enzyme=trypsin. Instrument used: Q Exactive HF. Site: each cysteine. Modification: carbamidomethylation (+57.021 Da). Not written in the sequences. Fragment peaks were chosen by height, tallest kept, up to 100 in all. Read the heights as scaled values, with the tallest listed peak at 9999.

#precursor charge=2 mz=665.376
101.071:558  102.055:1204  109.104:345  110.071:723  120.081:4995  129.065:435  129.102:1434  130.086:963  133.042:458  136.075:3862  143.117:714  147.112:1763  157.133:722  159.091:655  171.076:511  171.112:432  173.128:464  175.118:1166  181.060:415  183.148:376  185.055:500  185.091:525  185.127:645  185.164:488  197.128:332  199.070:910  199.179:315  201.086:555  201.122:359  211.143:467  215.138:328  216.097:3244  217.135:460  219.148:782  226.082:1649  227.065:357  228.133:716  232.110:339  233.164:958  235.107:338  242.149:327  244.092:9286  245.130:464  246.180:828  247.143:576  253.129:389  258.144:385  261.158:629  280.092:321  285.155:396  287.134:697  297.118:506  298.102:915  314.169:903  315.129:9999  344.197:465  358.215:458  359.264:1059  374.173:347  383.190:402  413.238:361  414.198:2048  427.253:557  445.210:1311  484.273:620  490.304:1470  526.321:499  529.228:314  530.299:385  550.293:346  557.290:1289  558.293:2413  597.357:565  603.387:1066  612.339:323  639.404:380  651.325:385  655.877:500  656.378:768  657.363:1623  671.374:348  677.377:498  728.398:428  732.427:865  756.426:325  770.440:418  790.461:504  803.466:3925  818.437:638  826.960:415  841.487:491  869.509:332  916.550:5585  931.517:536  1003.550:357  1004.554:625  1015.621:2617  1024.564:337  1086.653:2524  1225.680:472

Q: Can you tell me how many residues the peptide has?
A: The peptide has 12 residues.

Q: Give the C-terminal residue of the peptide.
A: Lysine, written K.

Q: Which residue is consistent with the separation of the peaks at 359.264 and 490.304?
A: The spacing of 131.040 matches methionine (M), whose residue mass is 131.040.

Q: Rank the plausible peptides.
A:
* NEAVIAEIMLVK: high, 99%

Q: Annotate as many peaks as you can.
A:
102.055 immonium E
129.102 y1-H2O
130.086 y1-NH3
143.117 internal AV-CO
147.112 y1
157.133 internal IA-CO
171.112 internal AV
185.127 internal IA
201.086 internal EA
216.097 a2
217.135 internal IM-CO
226.082 b2-H2O
227.065 b2-NH3
244.092 b2
245.130 internal IM
246.180 y2
287.134 a3
297.118 b3-H2O
298.102 b3-NH3
314.169 internal IAE
315.129 b3
344.197 internal MLV
358.215 internal IML
359.264 y3
374.173 internal EIM
413.238 internal EAVI
414.198 b4
427.253 internal IAEI
445.210 internal AEIM
490.304 y4
603.387 y5
732.427 y6
803.466 y7
916.550 y8
1015.621 y9
1086.653 y10

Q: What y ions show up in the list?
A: y1, y2, y3, y4, y5, y6, y7, y8, y9 and y10.